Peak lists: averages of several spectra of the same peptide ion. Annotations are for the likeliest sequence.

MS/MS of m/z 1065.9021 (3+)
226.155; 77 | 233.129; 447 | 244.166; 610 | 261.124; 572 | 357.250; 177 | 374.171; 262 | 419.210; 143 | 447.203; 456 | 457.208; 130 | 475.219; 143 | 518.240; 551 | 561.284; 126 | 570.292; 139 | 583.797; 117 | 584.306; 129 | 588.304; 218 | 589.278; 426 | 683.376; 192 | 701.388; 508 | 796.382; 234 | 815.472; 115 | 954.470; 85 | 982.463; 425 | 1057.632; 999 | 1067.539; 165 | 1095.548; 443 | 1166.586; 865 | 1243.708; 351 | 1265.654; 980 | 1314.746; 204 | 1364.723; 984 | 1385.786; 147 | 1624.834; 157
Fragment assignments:
| m/z | ion |
|---|---|
| 226.155 | y(2)-H2O+ |
| 233.129 | PY-CO internal |
| 244.166 | y(2)+ |
| 261.124 | PY internal |
| 357.250 | y(3)+ |
| 374.171 | PFE internal |
| 447.203 | PYW internal |
| 475.219 | PFET internal |
| 518.240 | PYWA internal |
| 583.797 | b(10)++ |
| 584.306 | b(10)++ isotope |
| 588.304 | PFETL internal |
| 589.278 | PYWAA internal |
| 701.388 | PFETLL internal |
| 796.382 | b(7)+ |
| 954.470 | a(8)+ |
| 982.463 | b(8)+ |
| 1057.632 | y(9)+ |
| 1067.539 | a(9)+ |
| 1095.548 | b(9)+ |
| 1166.586 | b(10)+ |
| 1243.708 | y(10)+ |
| 1265.654 | b(11)+ |
| 1314.746 | y(11)+ |
| 1364.723 | b(12)+ |
| 1385.786 | y(12)+ |
| 1624.834 | b(14)+ |
Call: TVVETEHWLAVVPYWAAWPFETLLLPK
Certainty: 99%
Modified residues: none | Formula: C158H227N33O38 | Residues whose order the peaks leave open: T1-H7, P13-Y14, P19-L24, P26-K27

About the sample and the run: The biological source of the sample is Escherichia coli. How were the ions fragmented? By HCD.